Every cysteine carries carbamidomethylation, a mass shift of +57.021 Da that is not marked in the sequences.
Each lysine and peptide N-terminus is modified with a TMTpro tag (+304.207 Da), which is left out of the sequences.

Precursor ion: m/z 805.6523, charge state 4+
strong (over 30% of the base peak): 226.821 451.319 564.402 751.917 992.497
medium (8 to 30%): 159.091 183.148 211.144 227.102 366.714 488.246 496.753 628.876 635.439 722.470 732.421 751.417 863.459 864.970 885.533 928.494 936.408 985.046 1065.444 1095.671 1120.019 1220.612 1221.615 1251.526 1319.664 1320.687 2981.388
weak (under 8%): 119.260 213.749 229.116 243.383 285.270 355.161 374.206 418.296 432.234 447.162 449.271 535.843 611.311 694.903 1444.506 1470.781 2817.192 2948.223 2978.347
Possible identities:
#1 YKGLGEMNPEQLWETTMDPESR [probable]
Modifications: only the fixed ones
Elemental formula: C128[13C]14H221N31[15N]4O45S2
Precursor error: -2.2 ppm
Share of listed intensity explained: 23%
Bond coverage: 8 of 21
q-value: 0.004
Observed mass: 3218.580 Da
Residues whose order the peaks leave open: Y1-L4, G5-E6, M7-N8, P9-Q11, T15-D18, P19-R22
Annotation: 159.091 imm W, 488.246 y4, 535.843 b4(2+), 628.876 b6(2+), 751.417 b8(2+), 751.917 b8(2+)+i, 928.494 b11(2+), 936.408 y8, 985.046 b12(2+), 1065.444 y9, 1251.526 y10

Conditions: The protease used was trypsin. Acquisition was done on Orbitrap Fusion Lumos.